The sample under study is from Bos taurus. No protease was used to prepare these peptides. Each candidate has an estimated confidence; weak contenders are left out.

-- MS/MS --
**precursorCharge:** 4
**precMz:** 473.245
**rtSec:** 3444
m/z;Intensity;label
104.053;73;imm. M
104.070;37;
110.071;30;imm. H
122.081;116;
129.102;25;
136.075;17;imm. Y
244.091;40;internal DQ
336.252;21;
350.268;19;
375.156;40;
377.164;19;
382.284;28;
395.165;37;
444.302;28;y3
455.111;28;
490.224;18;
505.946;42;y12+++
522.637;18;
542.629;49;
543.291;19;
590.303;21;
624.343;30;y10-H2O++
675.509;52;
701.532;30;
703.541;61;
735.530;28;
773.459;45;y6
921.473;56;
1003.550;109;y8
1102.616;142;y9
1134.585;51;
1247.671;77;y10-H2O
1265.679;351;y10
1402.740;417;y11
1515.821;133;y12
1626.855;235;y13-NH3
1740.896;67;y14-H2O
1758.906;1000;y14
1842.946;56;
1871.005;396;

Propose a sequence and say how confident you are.
MDQLHYVTELTDRIR
Match confidence: almost certain

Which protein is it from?
Kynurenine aminotransferase 3 (A0AAF6YGX9), residues 139 to 153 (other genes whose proteins hold it: 2).

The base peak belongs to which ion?
m/z 1758.906 is y14: the last 14 residues (DQLHYVTELTDRIR), charge 1+.